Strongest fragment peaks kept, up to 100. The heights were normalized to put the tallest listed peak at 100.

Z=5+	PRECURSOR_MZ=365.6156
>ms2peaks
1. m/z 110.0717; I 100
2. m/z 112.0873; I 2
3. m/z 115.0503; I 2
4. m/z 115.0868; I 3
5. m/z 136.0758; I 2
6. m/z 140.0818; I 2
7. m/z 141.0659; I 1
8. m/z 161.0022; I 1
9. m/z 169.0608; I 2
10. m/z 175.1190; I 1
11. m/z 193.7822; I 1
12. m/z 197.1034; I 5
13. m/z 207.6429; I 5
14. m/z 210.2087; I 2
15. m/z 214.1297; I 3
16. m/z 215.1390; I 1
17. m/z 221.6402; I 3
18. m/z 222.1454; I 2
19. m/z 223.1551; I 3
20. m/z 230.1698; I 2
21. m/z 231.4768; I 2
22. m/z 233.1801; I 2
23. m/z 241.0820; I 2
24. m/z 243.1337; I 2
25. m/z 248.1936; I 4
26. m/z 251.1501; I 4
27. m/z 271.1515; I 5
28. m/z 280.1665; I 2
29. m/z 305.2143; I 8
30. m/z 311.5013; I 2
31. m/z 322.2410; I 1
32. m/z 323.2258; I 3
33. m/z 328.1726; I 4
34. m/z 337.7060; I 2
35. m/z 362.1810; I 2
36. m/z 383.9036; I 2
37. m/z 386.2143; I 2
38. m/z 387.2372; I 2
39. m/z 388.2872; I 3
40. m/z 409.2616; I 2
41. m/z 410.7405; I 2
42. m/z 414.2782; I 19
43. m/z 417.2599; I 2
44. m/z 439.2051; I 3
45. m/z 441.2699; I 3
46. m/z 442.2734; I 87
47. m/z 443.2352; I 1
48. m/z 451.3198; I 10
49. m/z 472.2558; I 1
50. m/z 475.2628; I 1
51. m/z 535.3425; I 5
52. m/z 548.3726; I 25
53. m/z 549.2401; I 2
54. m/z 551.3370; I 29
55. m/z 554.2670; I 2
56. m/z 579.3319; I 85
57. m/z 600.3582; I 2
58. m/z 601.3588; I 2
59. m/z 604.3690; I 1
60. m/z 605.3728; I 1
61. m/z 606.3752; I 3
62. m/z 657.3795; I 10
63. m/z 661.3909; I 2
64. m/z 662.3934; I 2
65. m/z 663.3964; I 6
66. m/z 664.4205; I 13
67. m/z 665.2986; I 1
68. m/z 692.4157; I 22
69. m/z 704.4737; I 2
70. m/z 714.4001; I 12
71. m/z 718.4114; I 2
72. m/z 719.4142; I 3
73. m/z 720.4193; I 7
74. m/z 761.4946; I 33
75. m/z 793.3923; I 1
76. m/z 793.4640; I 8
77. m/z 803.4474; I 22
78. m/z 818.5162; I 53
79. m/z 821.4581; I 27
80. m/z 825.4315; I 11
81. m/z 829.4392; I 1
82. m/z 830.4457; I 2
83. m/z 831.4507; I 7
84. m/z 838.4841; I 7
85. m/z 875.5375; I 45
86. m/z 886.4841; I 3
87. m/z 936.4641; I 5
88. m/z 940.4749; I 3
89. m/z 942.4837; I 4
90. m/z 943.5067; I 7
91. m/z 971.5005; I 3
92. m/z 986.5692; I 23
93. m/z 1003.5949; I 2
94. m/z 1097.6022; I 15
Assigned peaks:
* 451.3198 = y1
* 548.3726 = y2
* 704.4737 = y3
* 761.4946 = y4
* 818.5162 = y5
* 875.5375 = y6
* 1003.5949 = y7
* 442.2734 = b1
* 221.6402 = b1²⁺
* 579.3319 = b2
* 193.7822 = b2³⁺
* 692.4157 = b3
* 231.4768 = b3³⁺
* 821.4581 = b4
* 475.2628 = b5²⁺
* 986.5692 = y7-NH3
* 337.7060 = b3-H2O²⁺
* 803.4474 = b4-H2O
* 414.2782 = a1
* 551.3370 = a2
* 664.4205 = a3
* 793.4640 = a4
* 115.0503 = internal GG
* 214.1297 = internal GR
* 215.1390 = internal LE-CO
* 223.1551 = internal HL-CO
* 243.1337 = internal LE
* 251.1501 = internal HL
* 271.1515 = internal GGR
* 328.1726 = internal GGGR
* 110.0717 = immonium H
* 112.0873 = immonium R-NH3
* 305.2143 = cleaved tag
Sequences that fit: {"[TMTpro]-HHLEQGGGRPK[TMTpro]": 0.99}
Chemical formula: C67[13C]14H132N22[15N]4O21
Theoretical neutral mass: 1823.0411 Da
Explained intensity: 76%
Bond coverage: 10 of 10
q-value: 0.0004
From protein: Fibronectin (FN1, A0A9F5IAW4)
Residues: 1483-1493
Organism: Python bivittatus
Neutral mass: 1823.042 Da
Residues whose order the peaks leave open: none

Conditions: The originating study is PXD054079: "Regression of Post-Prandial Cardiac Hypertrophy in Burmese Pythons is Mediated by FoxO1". In terms of species, the sample is from Python bivittatus. Conditions of this sample: material: heart ventricle tissue; mixed: pooled feeding timepoints (TMT multiplex). Protease used: trypsin. The instrument in this experiment was Q Exactive HF-X. These are deconvoluted peaks, so an ion of higher charge, the precursor included, can appear at its 1+ m/z.